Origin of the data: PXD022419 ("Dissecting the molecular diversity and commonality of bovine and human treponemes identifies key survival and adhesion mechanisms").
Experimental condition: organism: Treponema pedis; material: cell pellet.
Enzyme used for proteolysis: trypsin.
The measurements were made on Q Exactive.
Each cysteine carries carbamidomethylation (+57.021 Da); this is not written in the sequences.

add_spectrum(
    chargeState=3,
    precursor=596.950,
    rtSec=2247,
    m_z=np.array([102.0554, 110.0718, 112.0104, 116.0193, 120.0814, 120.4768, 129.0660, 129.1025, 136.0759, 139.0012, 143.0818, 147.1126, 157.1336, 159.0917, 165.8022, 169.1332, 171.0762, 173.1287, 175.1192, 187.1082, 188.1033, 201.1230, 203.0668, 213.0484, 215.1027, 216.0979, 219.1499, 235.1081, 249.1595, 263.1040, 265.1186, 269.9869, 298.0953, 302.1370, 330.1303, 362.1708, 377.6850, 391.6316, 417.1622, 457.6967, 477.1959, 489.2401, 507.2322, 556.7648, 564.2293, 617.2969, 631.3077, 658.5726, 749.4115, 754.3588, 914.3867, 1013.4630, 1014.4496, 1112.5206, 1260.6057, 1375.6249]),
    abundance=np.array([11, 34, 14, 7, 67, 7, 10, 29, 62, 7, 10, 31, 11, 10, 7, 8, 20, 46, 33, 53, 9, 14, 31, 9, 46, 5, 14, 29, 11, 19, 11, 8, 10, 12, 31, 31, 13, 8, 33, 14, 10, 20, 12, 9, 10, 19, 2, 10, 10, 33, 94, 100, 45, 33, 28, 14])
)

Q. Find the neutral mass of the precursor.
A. (m/z − 1.00728) × 3 = 1787.828 Da.

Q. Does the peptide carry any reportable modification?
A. No, nothing to report.

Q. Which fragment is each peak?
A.
y1 175.1192
y4 489.2401
y5 617.2969
y6 754.3588
y6++ 377.6850
y7 914.3867
y7++ 457.6967
y8 1013.4630
y8++ 507.2322
y9 1112.5206
y9++ 556.7648
b2 201.1230
a2 173.1287
internal-DV-CO 187.1082
internal-SD 203.0668
internal-DV 215.1027
internal-DF-CO 235.1081
internal-DF 263.1040
internal-CH 298.0953
internal-DVD 330.1303
internal-VDF 362.1708
internal-SDVD 417.1622
internal-DVDF 477.1959
immonium E 102.0554
immonium H 110.0718
immonium F 120.0814

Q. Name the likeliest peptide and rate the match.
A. {"ISDVDFVVCHQANER": "confident"}

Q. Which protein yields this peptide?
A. Beta-ketoacyl-[acyl-carrier-protein] synthase III (fabH, S6A4K2, Treponema pedis), residues 234 to 248.

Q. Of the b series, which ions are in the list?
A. b2.